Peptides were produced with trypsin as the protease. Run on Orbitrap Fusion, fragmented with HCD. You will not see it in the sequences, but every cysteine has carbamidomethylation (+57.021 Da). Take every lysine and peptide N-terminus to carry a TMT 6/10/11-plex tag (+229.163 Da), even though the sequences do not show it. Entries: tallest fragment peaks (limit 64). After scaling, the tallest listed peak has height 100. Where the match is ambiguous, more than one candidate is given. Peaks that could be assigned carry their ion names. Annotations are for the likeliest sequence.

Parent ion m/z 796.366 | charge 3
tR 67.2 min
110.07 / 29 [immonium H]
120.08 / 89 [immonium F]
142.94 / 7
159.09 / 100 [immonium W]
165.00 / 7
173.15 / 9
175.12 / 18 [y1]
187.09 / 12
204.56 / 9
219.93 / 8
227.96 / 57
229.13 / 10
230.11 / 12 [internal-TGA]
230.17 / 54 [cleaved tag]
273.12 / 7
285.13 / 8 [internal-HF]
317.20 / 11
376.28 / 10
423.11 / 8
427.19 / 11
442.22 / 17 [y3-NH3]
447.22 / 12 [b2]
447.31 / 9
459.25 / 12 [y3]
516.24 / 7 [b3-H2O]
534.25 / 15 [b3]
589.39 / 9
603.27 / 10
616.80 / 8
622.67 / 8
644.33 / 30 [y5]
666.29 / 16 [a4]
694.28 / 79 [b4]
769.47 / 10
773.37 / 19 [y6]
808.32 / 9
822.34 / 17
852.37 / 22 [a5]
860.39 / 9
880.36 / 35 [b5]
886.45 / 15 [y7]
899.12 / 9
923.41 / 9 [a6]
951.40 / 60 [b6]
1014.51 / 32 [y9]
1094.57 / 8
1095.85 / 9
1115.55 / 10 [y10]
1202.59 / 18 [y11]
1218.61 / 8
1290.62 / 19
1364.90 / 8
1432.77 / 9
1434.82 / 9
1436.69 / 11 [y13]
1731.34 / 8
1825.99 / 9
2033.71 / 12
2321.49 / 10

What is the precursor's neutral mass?
By the relation M = (m/z − 1.00728) × 3, M is 2386.076 Da.

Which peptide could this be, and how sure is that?
CGSCWAFSSTGALEGQHFR
Probability: 99%

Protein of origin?
Cathepsin L1 (CtsL1, Q95029), residues 175 to 193; the same sequence is also encoded elsewhere (other genes: 1).

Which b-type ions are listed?
b2, b3, b4, b5 and b6.

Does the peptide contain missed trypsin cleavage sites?
No missed sites.